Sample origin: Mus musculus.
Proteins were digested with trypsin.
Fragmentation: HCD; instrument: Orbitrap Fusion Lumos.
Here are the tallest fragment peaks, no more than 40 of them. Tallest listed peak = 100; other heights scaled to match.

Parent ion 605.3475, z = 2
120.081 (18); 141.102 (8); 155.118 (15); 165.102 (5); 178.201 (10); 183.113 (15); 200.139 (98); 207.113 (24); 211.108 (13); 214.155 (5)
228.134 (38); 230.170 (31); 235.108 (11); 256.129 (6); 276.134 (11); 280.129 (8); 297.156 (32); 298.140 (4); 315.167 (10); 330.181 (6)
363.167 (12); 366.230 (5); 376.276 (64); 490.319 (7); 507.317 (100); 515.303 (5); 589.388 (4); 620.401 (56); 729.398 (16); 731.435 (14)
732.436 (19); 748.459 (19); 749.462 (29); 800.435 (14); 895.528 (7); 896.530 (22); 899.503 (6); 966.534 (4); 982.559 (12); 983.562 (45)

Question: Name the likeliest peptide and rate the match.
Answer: NISFQIMK[TMT6plex]
Confidence in the match: 99%

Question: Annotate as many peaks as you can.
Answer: 376.28 y1 | 507.32 y2 | 620.40 y3 | 748.46 y4 | 895.53 y5 | 982.56 y6 | 228.13 b2 | 315.17 b3 | 731.44 y4-NH3 | 211.11 b2-NH3 | 297.16 b3-H2O | 298.14 b3-NH3 | 200.14 a2 | 207.11 internal SF-CO | 235.11 internal SF | 276.13 internal FQ | 363.17 internal SFQ | 120.08 immonium F | 230.17 intact tag